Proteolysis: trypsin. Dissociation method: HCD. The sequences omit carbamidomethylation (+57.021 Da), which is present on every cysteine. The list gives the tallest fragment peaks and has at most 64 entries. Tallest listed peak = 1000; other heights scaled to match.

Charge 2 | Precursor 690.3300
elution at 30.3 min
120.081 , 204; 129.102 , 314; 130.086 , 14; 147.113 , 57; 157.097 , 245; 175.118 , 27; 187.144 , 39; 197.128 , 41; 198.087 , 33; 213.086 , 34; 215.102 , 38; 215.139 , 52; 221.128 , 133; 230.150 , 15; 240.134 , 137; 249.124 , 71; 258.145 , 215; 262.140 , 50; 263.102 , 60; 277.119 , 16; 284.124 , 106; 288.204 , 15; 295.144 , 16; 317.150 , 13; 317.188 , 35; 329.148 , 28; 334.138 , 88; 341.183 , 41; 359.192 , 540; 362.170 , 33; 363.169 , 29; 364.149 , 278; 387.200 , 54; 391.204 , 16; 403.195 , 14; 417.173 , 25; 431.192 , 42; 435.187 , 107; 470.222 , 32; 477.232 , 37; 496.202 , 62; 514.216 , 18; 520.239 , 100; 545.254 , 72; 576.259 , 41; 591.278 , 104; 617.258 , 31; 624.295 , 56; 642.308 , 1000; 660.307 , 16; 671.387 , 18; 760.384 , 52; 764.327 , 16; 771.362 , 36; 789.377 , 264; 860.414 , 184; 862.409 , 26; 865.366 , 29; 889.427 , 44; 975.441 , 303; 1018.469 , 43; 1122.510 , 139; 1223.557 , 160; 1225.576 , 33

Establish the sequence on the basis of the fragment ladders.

Given a precursor m/z of 690.3300 and a charge of 2+, the neutral mass equals 1378.645 Da.

With water plus a proton (19.018) as the starting point, the y ladder from the C-terminus reads:
y1 147.113: +128.095 = K
y2 262.140: +115.027 = D
y3 359.192: +97.052 = P
y(n) 545.254: +186.062 = a gap that could be W, or A + D, or E + G
y(n) 642.308: +97.054 = P
y(n) 789.377: +147.069 = F
y(n) 860.414: +71.037 = A
y(n) 975.441: +115.027 = D
y(n) 1122.510: +147.069 = F
y(n) 1223.557: +101.047 = T
Spacing between the final y ion and MH+: 156.10 = a gap that could be R, or G + V

Series: b; read from: N-terminus; start: a proton (1.007):
b(n) 157.097: +156.090 = a gap that could be R, or G + V
b(n) 258.145: +101.048 = T
b(n) 520.239: +262.094 = a gap that could be D + F, or M + M
b(n) 591.278: +71.039 = A

Putting the steps together: (156.090 Da)TFDAFP(186.062 Da)PDK. This is not a full sequence.

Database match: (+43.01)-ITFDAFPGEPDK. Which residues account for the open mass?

The gap of 156.090 is (+43.01)-I, calculated 156.090.
The gap of 186.062 is GE, calculated 186.064.
The peptide's calculated mass is 1378.640 Da.

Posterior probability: 99%
Peak labels:
  147.113 y1
  262.140 y2
  359.192 y3
  545.254 y5
  642.308 y6
  789.377 y7
  860.414 y8
  975.441 y9
  1122.510 y10
  1223.557 y11
  157.097 b1
  258.145 b2
  520.239 b4
  591.278 b5
  130.086 y1-NH3
  341.183 y3-H2O
  470.222 y4-H2O
  624.295 y6-H2O
  771.362 y7-H2O
  240.134 b2-H2O
  387.200 b3-H2O
  129.102 a1
  230.150 a2
  213.086 PD internal
  221.128 TF-CO internal
  249.124 TF internal
  263.102 FD internal
  284.124 PGE internal
  334.138 FDA internal
  364.149 TFD internal
  431.192 DAFP internal
  435.187 TFDA internal
  496.202 PGEPD internal
  120.081 F immonium